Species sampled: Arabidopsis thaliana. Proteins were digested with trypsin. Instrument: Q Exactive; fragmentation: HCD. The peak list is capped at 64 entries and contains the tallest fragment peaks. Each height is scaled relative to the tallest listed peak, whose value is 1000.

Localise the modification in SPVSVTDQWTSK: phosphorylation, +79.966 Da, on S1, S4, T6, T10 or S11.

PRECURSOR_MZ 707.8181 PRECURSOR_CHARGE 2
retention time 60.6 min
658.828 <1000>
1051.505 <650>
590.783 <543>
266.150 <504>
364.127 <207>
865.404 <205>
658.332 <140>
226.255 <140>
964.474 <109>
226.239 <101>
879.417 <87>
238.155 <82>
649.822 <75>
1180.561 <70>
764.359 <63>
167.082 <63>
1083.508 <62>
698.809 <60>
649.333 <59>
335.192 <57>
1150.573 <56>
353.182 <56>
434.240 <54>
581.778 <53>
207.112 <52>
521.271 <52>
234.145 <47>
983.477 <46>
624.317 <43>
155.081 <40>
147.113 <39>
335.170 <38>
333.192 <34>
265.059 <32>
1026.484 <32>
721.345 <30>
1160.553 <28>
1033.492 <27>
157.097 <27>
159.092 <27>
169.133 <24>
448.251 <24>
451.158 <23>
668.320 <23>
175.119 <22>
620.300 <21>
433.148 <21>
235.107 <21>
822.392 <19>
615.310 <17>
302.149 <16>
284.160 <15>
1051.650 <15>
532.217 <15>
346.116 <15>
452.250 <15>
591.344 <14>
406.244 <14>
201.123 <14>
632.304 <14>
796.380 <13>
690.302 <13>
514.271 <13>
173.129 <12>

Agreement with b3 at 364.127, y9 at 1051.505 and y10 at 1150.573 is found for S1 but not for S4. Modification at S1 explains b3 at 364.127, y7 at 865.404 and y9 at 1051.505; modification at T6 does not. With the modification on S1 there is a fit to b3 at 364.127, y7 at 865.404 and y9 at 1051.505; with it on T10 there is not. The position is S1, as in S(+79.97)PVSVTDQWTSK.

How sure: very strong, 99%
Peak assignments: {"658.828": "prec-H3PO4++", "1051.505": "y9", "266.150": "b3-H3PO4", "364.127": "b3", "865.404": "y7", "964.474": "y8", "764.359": "y6", "167.082": "b2-H3PO4", "1083.508": "b10-H3PO4", "698.809": "prec-H2O++", "649.333": "y5", "335.192": "y3", "1150.573": "y10", "353.182": "b4-H3PO4", "521.271": "y4", "234.145": "y2", "624.317": "y11++", "147.113": "y1", "265.059": "b2", "1033.492": "y9-H2O", "159.092": "immonium W", "451.158": "b4", "668.320": "b7-H3PO4", "433.148": "b4-H2O", "615.310": "y11-H2O++", "284.160": "int(PVS)", "532.217": "b5-H2O", "346.116": "b3-H2O", "452.250": "b5-H3PO4", "201.123": "int(VT)", "632.304": "y5-NH3", "796.380": "b8-H3PO4", "173.129": "int(VT-CO)"}